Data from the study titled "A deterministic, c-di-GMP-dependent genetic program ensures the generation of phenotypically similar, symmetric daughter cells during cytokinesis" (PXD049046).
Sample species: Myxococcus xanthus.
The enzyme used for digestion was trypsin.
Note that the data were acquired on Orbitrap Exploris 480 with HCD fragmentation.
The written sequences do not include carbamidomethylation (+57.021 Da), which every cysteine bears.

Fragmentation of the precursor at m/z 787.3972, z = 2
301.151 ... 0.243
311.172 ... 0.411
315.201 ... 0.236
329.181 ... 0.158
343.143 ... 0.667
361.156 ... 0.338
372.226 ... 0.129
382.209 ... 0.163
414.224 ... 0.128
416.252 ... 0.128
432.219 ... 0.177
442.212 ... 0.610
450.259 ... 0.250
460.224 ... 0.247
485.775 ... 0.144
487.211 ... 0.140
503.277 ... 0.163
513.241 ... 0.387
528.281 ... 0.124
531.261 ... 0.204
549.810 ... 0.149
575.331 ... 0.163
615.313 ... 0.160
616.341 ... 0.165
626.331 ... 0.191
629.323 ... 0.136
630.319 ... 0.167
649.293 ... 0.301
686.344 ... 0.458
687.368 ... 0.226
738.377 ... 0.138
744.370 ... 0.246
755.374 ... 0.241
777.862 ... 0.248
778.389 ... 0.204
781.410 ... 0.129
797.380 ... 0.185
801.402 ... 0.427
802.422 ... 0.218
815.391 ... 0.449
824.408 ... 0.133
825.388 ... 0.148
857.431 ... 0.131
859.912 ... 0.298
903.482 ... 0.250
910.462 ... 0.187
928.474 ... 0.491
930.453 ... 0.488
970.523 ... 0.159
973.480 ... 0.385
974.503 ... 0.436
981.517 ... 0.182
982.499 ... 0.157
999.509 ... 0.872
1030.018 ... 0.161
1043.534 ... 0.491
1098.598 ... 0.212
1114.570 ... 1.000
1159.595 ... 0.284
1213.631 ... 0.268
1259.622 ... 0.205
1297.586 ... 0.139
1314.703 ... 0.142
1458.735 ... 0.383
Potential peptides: {"GAMTVALEGGAEATKAP": 0.99}
Formula: C66H112N18O24S | Calculated monoisotopic mass: 1572.7818 Da | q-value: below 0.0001 | Order not fixed by the main ion series: G1-M3, E12-A13, K15-A16
Peak assignments: 315.20 -> y3, 343.14 -> b4-H2O, 361.16 -> b4, 372.23 -> internal ATKA, 416.25 -> y4, 442.21 -> b5-H2O, 460.22 -> b5, 513.24 -> b6-H2O, 531.26 -> b6, 616.34 -> y6, 626.33 -> b7-H2O, 687.37 -> y7, 755.37 -> b8-H2O, 778.39 -> precursor-H2O++, 801.40 -> y9, 930.45 -> y10, 1043.53 -> y11, 1114.57 -> y12, 1213.63 -> y13, 1314.70 -> y14, 1458.74 -> b16